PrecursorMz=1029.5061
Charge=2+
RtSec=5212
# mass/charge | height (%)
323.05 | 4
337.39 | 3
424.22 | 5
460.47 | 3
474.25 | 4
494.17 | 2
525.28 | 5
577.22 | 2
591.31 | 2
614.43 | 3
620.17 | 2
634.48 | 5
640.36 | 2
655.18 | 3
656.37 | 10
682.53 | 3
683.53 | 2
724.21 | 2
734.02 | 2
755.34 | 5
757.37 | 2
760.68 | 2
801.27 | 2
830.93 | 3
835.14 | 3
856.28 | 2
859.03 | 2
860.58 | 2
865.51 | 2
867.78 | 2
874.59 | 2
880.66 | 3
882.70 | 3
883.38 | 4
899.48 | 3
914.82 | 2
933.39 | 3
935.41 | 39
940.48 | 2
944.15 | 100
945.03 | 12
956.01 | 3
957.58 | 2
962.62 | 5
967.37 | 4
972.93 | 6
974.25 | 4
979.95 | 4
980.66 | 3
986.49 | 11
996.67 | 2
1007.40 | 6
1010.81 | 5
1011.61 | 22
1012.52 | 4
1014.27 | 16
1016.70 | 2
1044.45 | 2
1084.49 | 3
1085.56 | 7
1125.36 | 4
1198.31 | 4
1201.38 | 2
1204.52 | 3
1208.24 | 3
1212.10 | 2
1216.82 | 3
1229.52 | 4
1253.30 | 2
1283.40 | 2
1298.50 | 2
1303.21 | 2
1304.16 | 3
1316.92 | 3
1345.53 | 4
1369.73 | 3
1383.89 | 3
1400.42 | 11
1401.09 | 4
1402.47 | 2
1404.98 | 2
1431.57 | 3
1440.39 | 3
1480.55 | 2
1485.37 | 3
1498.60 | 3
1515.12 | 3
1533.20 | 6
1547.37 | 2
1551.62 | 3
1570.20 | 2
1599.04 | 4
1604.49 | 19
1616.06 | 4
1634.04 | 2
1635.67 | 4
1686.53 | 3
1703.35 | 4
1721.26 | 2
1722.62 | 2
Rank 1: VAPADGFSDLAMQVMTSPSK(+6)
P(correct): 99%
Modifications: a heavy SILAC label on K20 | Formula: C82[13C]6H142N22O30S2 | Theoretical neutral mass: 2056.9905 Da | Residues the ladder does not order: V1-A2, P3-D5, G6-F7, S8-L10, S17-K20
Peak identities: [(424.22, "y4"), (525.28, "y5"), (640.36, "b7-H2O"), (656.37, "y6"), (755.34, "y7"), (883.38, "y8"), (935.41, "y18-H2O++"), (944.15, "y18++"), (1014.27, "y9"), (1044.45, "b11"), (1085.56, "y10"), (1400.42, "y13"), (1402.47, "b14"), (1604.49, "y15")]

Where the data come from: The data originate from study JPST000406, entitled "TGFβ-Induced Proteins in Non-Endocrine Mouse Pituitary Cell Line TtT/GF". Sample source (organism): Mus musculus. Recorded for this sample: strain: TtT/GF; material: cultured cells; silac mix: vehicle (light) and SB431542 TGFβ receptor I inhibitor (heavy); fraction: fraction 2. For digestion, trypsin was used. Instrument used: LTQ Orbitrap. Fragment tolerance: 0.5 m/z.